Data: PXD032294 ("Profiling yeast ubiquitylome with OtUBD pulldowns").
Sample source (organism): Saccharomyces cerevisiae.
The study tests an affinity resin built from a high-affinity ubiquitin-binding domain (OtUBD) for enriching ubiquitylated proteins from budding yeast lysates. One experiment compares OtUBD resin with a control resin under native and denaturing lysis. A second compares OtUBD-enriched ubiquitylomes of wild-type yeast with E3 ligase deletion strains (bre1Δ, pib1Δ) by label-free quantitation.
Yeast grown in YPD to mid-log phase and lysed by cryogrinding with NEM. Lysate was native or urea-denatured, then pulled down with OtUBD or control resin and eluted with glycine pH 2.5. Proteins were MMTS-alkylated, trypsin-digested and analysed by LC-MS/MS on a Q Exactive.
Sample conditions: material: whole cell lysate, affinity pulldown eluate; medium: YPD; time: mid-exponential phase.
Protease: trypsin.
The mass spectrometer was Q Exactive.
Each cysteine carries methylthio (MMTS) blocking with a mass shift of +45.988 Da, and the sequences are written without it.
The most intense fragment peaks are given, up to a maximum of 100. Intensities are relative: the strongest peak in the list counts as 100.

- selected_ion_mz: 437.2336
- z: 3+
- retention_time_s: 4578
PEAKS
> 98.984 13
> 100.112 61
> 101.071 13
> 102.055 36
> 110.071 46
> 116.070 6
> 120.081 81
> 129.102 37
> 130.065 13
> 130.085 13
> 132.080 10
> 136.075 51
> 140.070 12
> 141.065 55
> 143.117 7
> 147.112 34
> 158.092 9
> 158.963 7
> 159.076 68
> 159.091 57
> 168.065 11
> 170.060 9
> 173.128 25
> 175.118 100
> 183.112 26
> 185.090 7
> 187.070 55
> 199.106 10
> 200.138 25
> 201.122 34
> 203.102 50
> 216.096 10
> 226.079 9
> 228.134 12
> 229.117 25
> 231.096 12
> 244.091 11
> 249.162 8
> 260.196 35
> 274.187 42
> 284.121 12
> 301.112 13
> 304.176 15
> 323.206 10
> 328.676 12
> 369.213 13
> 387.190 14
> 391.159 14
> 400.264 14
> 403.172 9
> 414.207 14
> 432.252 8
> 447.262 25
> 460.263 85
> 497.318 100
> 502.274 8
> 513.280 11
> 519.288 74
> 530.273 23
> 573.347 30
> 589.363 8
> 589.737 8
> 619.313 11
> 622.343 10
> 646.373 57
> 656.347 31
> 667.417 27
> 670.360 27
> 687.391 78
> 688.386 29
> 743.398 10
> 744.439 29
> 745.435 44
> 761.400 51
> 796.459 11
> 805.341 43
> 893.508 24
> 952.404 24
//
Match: TEWPEGIPPKR
Certainty: 0.99
Modifications: none | Bonds covered: 7 of 10 | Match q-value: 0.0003 | Residues whose order the peaks leave open: T1-E2, G6-I7, P9-K10
Peak identities: imm. E = 102.055 | y(1)-17 = 158.092 | imm. W = 159.091 | y(1) = 175.118 | a(2) = 203.102 | b(2) = 231.096 | y(4)^2 = 249.162 | internal PEG = 284.121 | internal PPK = 323.206 | y(3) = 400.264 | y(8)^2 = 447.262 | y(4) = 497.318 | y(6) = 667.417 | y(7) = 796.459 | y(8) = 893.508